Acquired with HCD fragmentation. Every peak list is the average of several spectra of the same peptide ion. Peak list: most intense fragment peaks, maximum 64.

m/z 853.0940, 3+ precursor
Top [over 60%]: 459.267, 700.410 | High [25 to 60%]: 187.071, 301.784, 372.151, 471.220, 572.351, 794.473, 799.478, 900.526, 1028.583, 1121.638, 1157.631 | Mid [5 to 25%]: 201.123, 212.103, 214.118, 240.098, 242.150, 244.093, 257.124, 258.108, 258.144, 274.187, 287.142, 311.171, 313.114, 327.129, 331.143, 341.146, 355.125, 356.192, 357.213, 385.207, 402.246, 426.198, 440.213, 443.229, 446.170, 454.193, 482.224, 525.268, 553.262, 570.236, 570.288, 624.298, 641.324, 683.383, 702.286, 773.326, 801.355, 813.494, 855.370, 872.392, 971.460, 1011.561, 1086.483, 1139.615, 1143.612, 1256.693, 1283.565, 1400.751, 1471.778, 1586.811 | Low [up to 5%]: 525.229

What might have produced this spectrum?
GEVVNAAC[+57.0215]AVDAGSVD[+14.0157]QTVQLGQVR (confident, 99%)

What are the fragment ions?
187.07 b2 | 201.12 int(TV) | 214.12 int(VN) | 242.15 int(QL) | 244.09 int(DAG) | 257.12 int(NAA) | 258.11 int(D[+14.0157]Q) | 258.14 a3 | 274.19 y2 | 331.14 int(C[+57.0215]AV) | 356.19 int(VNAA) | 357.21 a4 | 385.21 b4 | 402.25 y3 | 446.17 int(C[+57.0215]AVD) | 459.27 y4 | 482.22 b5-17 | 553.26 b6-17 | 570.29 b6 | 572.35 y5 | 624.30 b7-17 | 641.32 b7 | 683.38 y6-17 | 700.41 y6 | 799.48 y7 | 801.36 b8 | 855.37 b9-17 | 872.39 b9 | 900.53 y8 | 971.46 b10 | 1011.56 y9-17 | 1028.58 y9 | 1086.48 b11 | 1139.62 y10-18 | 1157.63 y10 | 1256.69 y11 | 1283.57 b14-18 | 1400.75 y13 | 1471.78 y14 | 1586.81 y15